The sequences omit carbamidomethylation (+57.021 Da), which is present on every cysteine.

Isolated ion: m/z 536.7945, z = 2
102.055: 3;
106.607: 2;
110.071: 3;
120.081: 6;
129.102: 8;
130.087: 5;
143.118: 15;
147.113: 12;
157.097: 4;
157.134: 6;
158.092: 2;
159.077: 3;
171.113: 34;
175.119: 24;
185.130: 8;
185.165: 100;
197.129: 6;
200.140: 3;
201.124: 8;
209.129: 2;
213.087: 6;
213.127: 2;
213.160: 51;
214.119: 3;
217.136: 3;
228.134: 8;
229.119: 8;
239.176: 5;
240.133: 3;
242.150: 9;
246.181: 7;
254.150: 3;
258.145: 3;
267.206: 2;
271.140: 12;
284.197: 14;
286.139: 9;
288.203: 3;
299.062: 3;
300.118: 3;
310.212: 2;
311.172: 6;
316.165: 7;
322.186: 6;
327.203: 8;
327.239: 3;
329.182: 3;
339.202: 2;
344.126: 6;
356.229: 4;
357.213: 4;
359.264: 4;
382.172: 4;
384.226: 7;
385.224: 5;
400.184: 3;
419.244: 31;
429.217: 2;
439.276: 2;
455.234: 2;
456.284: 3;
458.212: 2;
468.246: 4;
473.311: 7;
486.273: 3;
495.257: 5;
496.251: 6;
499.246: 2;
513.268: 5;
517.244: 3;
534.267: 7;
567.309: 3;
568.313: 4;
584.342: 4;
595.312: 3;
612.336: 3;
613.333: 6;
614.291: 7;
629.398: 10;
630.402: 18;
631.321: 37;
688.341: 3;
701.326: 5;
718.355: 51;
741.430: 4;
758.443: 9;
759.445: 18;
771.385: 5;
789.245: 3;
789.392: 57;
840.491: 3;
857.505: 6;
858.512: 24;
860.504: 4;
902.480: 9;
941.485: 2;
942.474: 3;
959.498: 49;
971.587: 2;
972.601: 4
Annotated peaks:
143.118  a2
158.092  y1-NH3
171.113  b2
175.119  y1
242.150  int. GLA
284.197  b3
288.203  y2
300.118  int. SPD
316.165  y5(2+)
329.182  int. GLAS
344.126  int. PDM
419.244  y3
517.244  y4-NH3
534.267  y4
614.291  y5-NH3
631.321  y5
701.326  y6-NH3
718.355  y6
771.385  y7-H2O
789.392  y7
902.480  y8
941.485  y9-H2O
942.474  y9-NH3
959.498  y9
First choice: IGLASPDMIR (99%)
PTMs: none
Calculated mass: 1071.5747 Da
Precursor mass error: -0.2 ppm
Cleavages seen: 9 of 9
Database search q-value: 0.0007
Neutral mass: 1071.574 Da
Order taken from the database: none
Likely also present: VLVEGVNLVK [z=2] - y1 147.113, b2 213.160, y2 246.181, y3 359.264, y4 473.311, y6 629.398, y7 758.443, y8 857.505

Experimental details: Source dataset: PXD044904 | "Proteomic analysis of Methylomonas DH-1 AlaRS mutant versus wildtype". Sample species: Methylomonas sp. Experimental condition: strain: DH-1; material: cells; medium: nitrate mineral salts medium with 20% methane. Digestion: trypsin. The instrument was Q Exactive Plus, and the fragmentation method was HCD.